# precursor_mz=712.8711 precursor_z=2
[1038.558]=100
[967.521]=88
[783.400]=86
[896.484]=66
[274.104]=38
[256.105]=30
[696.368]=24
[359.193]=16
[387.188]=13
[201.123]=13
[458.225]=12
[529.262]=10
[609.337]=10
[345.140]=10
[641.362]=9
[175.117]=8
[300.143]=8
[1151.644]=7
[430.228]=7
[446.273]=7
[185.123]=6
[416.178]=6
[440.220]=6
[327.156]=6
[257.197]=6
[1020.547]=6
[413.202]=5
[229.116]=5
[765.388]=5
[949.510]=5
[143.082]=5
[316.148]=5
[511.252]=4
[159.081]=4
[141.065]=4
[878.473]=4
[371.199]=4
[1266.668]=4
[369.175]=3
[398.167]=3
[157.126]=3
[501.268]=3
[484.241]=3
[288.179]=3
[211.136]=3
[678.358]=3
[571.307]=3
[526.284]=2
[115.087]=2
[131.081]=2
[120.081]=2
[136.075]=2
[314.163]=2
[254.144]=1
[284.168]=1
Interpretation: ASDIAALSSYGTIR, very strong, 99%
Modifications: none
Chemical formula: C61H101N17O22
Calculated monoisotopic mass: 1423.7307 Da
Precursor mass error: -2.1 ppm
Intensity explained: 81%
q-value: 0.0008
Ion assignments: 175.117 (y1 +R), 446.273 (y4 +GTI), 609.337 (y5 +Y), 696.368 (y6 +S), 783.400 (y7 +S), 896.484 (y8 +L), 967.521 (y9 +A), 1038.558 (y10 +A), 1151.644 (y11 +I), 1266.668 (y12 +D), 274.104 (b3 +ASD), 387.188 (b4 +I), 458.225 (b5 +A), 529.262 (b6 +A), 678.358 (y6-H2O), 765.388 (y7-H2O), 878.473 (y8-H2O), 949.510 (y9-H2O), 1020.547 (y10-H2O), 141.065 (b2-H2O), 369.175 (b4-H2O), 511.252 (b6-H2O), 131.081 (a2), 359.193 (a4), 430.228 (a5), 501.268 (a6), 115.087 (AA-CO internal), 143.082 (AA internal), 201.123 (LS internal), 316.148 (SDI internal), 136.075 (immonium Y)

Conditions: Proteins were subjected to digestion with trypsin.